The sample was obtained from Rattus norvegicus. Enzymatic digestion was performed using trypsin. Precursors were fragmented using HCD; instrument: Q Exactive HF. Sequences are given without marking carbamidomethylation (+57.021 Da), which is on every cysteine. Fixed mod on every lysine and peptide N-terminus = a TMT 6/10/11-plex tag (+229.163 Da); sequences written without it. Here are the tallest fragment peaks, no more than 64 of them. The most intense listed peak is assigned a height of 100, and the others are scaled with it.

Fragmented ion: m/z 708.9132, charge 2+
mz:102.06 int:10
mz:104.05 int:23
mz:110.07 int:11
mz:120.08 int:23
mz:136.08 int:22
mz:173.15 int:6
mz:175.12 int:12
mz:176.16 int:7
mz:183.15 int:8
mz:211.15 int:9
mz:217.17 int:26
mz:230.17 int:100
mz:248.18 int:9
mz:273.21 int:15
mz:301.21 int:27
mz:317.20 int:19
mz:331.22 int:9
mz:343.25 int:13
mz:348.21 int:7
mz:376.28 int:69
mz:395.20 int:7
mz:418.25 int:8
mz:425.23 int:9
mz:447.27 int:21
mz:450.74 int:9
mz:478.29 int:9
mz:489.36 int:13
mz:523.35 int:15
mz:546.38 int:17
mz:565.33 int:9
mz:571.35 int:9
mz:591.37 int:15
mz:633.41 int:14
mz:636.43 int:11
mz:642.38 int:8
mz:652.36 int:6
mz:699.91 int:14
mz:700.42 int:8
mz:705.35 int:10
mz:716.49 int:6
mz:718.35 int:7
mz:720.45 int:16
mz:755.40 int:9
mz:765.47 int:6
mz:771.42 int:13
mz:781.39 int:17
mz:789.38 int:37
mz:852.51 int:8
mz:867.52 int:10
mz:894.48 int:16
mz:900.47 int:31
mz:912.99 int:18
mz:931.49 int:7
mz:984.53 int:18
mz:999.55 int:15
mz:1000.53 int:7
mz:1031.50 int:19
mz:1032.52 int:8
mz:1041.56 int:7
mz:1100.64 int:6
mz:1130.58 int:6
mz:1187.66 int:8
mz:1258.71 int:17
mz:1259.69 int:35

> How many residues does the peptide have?
8 residues.

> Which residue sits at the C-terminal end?
Lysine [K].

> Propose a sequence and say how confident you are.
STFSELFK
P(correct): 0.99

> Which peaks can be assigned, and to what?
376.28	y1
523.35	y2
636.43	y3
765.47	y4
852.51	y5
1100.64	y7
317.20	b1
418.25	b2
565.33	b3
652.36	b4
781.39	b5
894.48	b6
1041.56	b7
699.91	prec-H2O²⁺
102.06	immonium E
120.08	immonium F
230.17	cleaved tag